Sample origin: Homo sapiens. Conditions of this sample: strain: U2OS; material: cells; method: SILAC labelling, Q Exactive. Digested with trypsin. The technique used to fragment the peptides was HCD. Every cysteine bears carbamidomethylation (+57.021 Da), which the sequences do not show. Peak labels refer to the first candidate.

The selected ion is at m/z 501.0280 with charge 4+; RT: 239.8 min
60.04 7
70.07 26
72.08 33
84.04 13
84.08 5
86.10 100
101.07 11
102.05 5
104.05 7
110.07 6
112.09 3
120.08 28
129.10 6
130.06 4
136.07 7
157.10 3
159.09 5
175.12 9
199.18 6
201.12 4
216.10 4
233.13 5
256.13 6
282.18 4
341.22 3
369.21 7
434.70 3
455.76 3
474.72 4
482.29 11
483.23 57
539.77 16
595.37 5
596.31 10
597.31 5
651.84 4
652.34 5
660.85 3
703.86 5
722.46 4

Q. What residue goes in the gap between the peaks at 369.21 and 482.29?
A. The spacing comes out at 113.08. That corresponds to leucine or isoleucine (L/I), residue mass 113.08.

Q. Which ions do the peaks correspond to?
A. {"a1": 60.04, "P immonium": 70.07, "E-H2O immonium": 84.04, "L/I immonium": 86.10, "Q immonium": 101.07, "E immonium": 102.05, "M immonium": 104.05, "R-NH3 immonium": 112.09, "Y immonium": 136.07, "a2": 157.10, "y1": 175.12, "int LS": 201.12, "int SQ": 216.10, "b3": 256.13, "int PAL": 282.18, "a4": 341.22, "b4": 369.21, "y6^2": 434.70, "y7-NH3^2": 474.72, "b5": 482.29, "y7^2": 483.23, "y8^2": 539.77, "b6": 595.37, "y9^2": 596.31, "y11^2": 703.86}

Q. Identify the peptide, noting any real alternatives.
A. SPALLLSQLLPYMENRR
Probability correct: 99%

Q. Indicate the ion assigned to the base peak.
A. mz=86.10; ion=L/I immonium; description=the immonium ion of leucine or isoleucine